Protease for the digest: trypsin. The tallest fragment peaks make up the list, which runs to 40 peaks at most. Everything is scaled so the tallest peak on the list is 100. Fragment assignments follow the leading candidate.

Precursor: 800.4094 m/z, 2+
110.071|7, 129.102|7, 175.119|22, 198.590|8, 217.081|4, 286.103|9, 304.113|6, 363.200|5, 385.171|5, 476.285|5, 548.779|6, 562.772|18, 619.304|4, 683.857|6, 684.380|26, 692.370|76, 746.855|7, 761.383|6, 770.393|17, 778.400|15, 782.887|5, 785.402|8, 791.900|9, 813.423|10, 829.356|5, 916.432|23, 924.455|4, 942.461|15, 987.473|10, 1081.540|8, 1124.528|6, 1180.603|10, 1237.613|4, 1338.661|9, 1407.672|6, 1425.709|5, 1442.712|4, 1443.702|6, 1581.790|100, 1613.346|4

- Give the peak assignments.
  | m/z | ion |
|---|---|
| 175.12 | y1 |
| 363.20 | y3 |
| 476.29 | y4 |
| 684.38 | y6 |
| 813.42 | y7 |
| 942.46 | y8 |
| 692.37 | y12^2 |
| 217.08 | b2 |
| 304.11 | b3 |
| 916.43 | b8 |
| 987.47 | b9 |
| 1124.53 | b10 |
| 562.77 | b10^2 |
| 1237.61 | b11 |
| 619.30 | b11^2 |
| 1338.66 | b12 |
| 1425.71 | b13 |
| 924.46 | y8-H2O |
| 1081.54 | y9-NH3 |
| 1180.60 | y10-NH3 |
| 683.86 | y12-NH3^2 |
| 286.10 | b3-H2O |
| 385.17 | b4-H2O |
| 1407.67 | b13-H2O |
| 791.90 | precursor-NH3^2 |
| 110.07 | H immonium |

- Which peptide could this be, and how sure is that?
  SESVVREEAHLTSR
Match confidence: high
Other contenders: n/a

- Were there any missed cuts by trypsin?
  1 skipped, after R6.

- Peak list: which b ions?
  b2, b3, b8, b9, b10, b11, b12 and b13.

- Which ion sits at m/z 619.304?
  Identity of m/z 619.304: b11^2 - the first 11 residues (SESVVREEAHL), charge 2+.